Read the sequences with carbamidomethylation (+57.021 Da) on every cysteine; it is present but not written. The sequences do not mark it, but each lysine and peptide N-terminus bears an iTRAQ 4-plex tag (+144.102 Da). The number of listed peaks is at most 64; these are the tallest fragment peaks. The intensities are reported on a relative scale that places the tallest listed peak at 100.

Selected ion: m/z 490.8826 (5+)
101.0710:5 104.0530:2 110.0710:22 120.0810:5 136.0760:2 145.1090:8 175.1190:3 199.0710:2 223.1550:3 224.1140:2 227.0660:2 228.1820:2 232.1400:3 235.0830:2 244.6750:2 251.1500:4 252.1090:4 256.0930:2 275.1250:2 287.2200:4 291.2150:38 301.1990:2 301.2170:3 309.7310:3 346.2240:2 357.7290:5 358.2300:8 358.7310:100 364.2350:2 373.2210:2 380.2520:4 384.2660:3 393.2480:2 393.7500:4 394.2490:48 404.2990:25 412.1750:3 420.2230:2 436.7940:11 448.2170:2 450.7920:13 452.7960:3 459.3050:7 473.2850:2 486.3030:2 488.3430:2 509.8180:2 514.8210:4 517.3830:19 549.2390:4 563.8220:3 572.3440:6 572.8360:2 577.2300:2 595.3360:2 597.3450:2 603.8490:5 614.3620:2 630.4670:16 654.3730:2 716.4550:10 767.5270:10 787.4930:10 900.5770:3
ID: AKLDALQDTGMNHHLLLK
Chance of being right: 99%
PTMs: only the fixed ones | Elemental formula: C100[13C]9H184N29[15N]3O29S | Explained intensity: 78% | Cleavages seen: 15 of 17 | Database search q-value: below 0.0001 | Source protein: Nucleobindin-2 (Nucb2, P81117) | Organism: Mus musculus
Peaks accounted for:
m/z 101.0710: imm. Q
m/z 104.0530: imm. M
m/z 110.0710: imm. H
m/z 145.1090: tag ion
m/z 223.1550: int. HL-CO
m/z 224.1140: int. NH-CO
m/z 244.6750: b2^2
m/z 251.1500: int. HL
m/z 252.1090: int. NH
m/z 275.1250: int. HH
m/z 291.2150: y1
m/z 301.2170: b3^2
m/z 358.7310: b4^2
m/z 364.2350: int. HLL
m/z 384.2660: y5^2
m/z 394.2490: b5^2
m/z 404.2990: y2
m/z 450.7920: b6^2
m/z 452.7960: y6^2
m/z 488.3430: b2
m/z 509.8180: y7^2
m/z 514.8210: b7^2
m/z 517.3830: y3
m/z 563.8220: b8-NH3^2
m/z 595.3360: y9-NH3^2
m/z 603.8490: y9^2
m/z 630.4670: y4
m/z 654.3730: y10^2
m/z 716.4550: b4
m/z 767.5270: y5
m/z 787.4930: b5
m/z 900.5770: b6

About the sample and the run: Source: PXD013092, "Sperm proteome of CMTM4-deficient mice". The biological material was derived from Mus musculus. The sample: material: sperm; itraq mix: Cmtm4 knockout and wild type. Proteolysis was carried out with trypsin. Spectra from Q Exactive.